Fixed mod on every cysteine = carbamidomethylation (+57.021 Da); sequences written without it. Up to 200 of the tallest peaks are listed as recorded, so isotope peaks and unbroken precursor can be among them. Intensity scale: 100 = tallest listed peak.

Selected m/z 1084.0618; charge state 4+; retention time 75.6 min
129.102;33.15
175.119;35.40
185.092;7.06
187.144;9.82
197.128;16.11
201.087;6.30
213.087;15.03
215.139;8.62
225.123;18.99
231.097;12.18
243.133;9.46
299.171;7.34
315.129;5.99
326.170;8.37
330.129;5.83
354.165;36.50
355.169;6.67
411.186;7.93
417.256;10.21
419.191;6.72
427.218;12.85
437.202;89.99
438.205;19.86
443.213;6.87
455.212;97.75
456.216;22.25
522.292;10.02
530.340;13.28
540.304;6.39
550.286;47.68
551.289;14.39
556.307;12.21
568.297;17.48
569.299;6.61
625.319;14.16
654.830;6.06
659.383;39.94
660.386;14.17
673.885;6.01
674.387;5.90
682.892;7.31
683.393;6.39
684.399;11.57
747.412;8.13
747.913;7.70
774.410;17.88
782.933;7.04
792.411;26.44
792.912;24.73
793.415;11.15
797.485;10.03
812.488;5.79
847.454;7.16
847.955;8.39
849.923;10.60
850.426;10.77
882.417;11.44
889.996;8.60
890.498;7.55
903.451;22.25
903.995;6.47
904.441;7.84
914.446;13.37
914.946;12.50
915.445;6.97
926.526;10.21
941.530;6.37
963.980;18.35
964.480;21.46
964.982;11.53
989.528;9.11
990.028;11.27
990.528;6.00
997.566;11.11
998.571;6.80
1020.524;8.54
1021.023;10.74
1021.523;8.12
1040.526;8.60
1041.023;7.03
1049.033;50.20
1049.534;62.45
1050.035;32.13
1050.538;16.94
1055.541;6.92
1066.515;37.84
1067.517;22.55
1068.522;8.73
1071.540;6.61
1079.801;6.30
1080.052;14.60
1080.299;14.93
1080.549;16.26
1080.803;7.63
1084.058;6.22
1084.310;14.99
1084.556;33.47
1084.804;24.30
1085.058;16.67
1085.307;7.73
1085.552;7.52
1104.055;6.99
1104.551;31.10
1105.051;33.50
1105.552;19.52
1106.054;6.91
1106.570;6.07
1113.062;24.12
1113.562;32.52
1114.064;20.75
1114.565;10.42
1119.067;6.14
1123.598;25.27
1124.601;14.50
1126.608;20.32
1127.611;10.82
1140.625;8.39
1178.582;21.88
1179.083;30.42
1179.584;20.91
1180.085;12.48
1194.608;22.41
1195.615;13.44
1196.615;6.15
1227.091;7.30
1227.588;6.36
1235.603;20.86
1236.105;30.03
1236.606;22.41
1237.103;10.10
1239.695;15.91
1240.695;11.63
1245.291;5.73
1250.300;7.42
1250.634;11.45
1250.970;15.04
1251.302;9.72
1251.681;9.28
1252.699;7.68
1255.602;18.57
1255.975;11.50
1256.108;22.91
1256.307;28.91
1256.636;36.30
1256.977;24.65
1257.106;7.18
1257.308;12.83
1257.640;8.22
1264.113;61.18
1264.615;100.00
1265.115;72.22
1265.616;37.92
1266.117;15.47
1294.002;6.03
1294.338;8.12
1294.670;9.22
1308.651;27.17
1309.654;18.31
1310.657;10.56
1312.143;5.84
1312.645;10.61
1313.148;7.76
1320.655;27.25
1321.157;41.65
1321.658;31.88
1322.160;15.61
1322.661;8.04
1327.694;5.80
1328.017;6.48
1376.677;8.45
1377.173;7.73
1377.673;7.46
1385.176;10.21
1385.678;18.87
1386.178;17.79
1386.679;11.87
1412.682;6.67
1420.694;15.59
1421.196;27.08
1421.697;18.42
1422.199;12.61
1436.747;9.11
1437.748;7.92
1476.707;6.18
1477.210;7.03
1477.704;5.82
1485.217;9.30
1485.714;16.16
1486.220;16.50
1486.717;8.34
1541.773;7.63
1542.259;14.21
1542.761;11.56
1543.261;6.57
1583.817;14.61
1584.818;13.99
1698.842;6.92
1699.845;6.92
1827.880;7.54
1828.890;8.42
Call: [Gln->pyro-Glu]-QLETLGQEKLKLEAELGNMQGLVEDFKNKYEDEINKR, probability 0.99
Monoisotopic mass: 4332.1948 Da
Protein: Keratin, type II cytoskeletal 8 (KRT8, P05787)
Protein positions: 150-186
Observed mass: 4332.218 Da
Residues the ladder does not order: Q1-L2, Q7-E8, K9-L10, K11-L12, N35-K36
Annotated peaks:
- y1, 175.12
- y3, 417.26
- y4, 530.34
- y5, 659.38
- y6, 774.41
- y7, 903.45
- y8, 1066.52
- y9, 1194.61
- y10, 1308.65
- y10²⁺, 654.83
- y11, 1436.75
- y12, 1583.82
- y12²⁺, 792.41
- y13, 1698.84
- y13²⁺, 849.92
- y14, 1827.88
- y14²⁺, 914.45
- y15²⁺, 963.98
- y16²⁺, 1020.52
- y17²⁺, 1049.03
- y18²⁺, 1113.06
- y19²⁺, 1178.58
- y20²⁺, 1235.60
- y21²⁺, 1264.11
- y22²⁺, 1320.66
- y23²⁺, 1385.18
- y24²⁺, 1420.69
- y25²⁺, 1485.22
- y32³⁺, 1255.98
- b2, 225.12
- b3, 354.17
- b4, 455.21
- b5, 568.30
- b6, 625.32
- b8, 882.42
- b10, 1123.60
- b12²⁺, 682.89
- b13²⁺, 747.41
- b14²⁺, 782.93
- b14³⁺, 522.29
- b15²⁺, 847.45
- b16²⁺, 904.00
- b18²⁺, 989.53
- b20²⁺, 1119.07
- y17-NH3²⁺, 1040.53
- y18-H2O²⁺, 1104.06
- y18-NH3²⁺, 1104.55
- y20-NH3²⁺, 1227.09
- y21-NH3²⁺, 1255.60
- y22-NH3²⁺, 1312.14
- y25-NH3²⁺, 1476.71
- b4-H2O, 437.20
- b5-H2O, 550.29
- b10-NH3, 1106.57
- b12-H2O²⁺, 673.89
- a2, 197.13
- a3, 326.17
- a4, 427.22
- a5, 540.30
- prec-NH3⁴⁺, 1079.80
- prec⁴⁺, 1084.06
- TL-CO internal, 187.14
- EA internal, 201.09
- ET-H2O internal, 213.09
- TL internal, 215.14
- ET internal, 231.10
- LE internal, 243.13
- LGQ internal, 299.17
- GQE internal, 315.13
- EAE internal, 330.13
- LEAE internal, 443.21
- b3 M+1, 355.17
- b4-H2O M+1, 438.21
- b4 M+1, 456.22
- b5-H2O M+1, 551.29
- b5 M+1, 569.30
- y5 M+1, 660.39
- b12-H2O²⁺ M+1, 674.39
- b12²⁺ M+1, 683.39
- b13²⁺ M+1, 747.91
- y12²⁺ M+1, 792.91
- y12²⁺ M+2, 793.42
- b15²⁺ M+1, 847.96
- y13²⁺ M+1, 850.43
- y14²⁺ M+1, 914.95
- y14²⁺ M+2, 915.45
- y15²⁺ M+1, 964.48
- y15²⁺ M+2, 964.98
- b18²⁺ M+1, 990.03
- b18²⁺ M+2, 990.53
- y16²⁺ M+1, 1021.02
- y16²⁺ M+2, 1021.52
- y17-NH3²⁺ M+1, 1041.02
- y17²⁺ M+1, 1049.53
- y17²⁺ M+2, 1050.04
- y17²⁺ M+3, 1050.54
- y8 M+1, 1067.52
- y8 M+2, 1068.52
- prec-NH3⁴⁺ M+1, 1080.05
- prec-NH3⁴⁺ M+2, 1080.30
- prec-NH3⁴⁺ M+3, 1080.55
- prec⁴⁺ M+1, 1084.31
- prec⁴⁺ M+2, 1084.56
- prec⁴⁺ M+3, 1084.80
- y18-NH3²⁺ M+1, 1105.05
- y18-NH3²⁺ M+2, 1105.55
- y18-NH3²⁺ M+3, 1106.05
- y18²⁺ M+1, 1113.56
- y18²⁺ M+2, 1114.06
- y18²⁺ M+3, 1114.57
- b10 M+1, 1124.60
- y19²⁺ M+1, 1179.08
- y19²⁺ M+2, 1179.58
- y19²⁺ M+3, 1180.09
- y9 M+1, 1195.62
- y9 M+2, 1196.62
- y20-NH3²⁺ M+1, 1227.59
- y20²⁺ M+1, 1236.11
- y20²⁺ M+2, 1236.61
- y20²⁺ M+3, 1237.10
- y21-NH3²⁺ M+1, 1256.11
- y32³⁺ M+1, 1256.31
- y32³⁺ M+2, 1256.64
- y32³⁺ M+3, 1256.98
- y21²⁺ M+1, 1264.62
- y21²⁺ M+2, 1265.12
- y21²⁺ M+3, 1265.62
- y10 M+1, 1309.65
- y10 M+2, 1310.66
- y22-NH3²⁺ M+1, 1312.65
- y22-NH3²⁺ M+2, 1313.15
- y22²⁺ M+1, 1321.16
- y22²⁺ M+2, 1321.66
- y22²⁺ M+3, 1322.16
- y23²⁺ M+1, 1385.68
- y23²⁺ M+2, 1386.18
- y23²⁺ M+3, 1386.68
- y24²⁺ M+1, 1421.20
- y24²⁺ M+2, 1421.70
- y24²⁺ M+3, 1422.20
- y11 M+1, 1437.75
- y25-NH3²⁺ M+1, 1477.21
- y25-NH3²⁺ M+2, 1477.70
- y25²⁺ M+1, 1485.71
- y25²⁺ M+2, 1486.22
- y25²⁺ M+3, 1486.72
- y12 M+1, 1584.82
- y13 M+1, 1699.85
- y14 M+1, 1828.89

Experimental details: Species: Homo sapiens. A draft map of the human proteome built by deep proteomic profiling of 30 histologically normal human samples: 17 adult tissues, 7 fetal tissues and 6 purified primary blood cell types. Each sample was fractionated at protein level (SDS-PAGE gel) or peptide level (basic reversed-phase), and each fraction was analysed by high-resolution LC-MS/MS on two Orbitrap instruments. Sample details: clinical group: histologically normal; time: fetal; material: liver; extract: basic reversed-phase peptide fractionation; method: basic reversed-phase fractionation, LTQ Orbitrap Elite; fraction: 01. The protease here was trypsin. The data were collected using HCD fragmentation.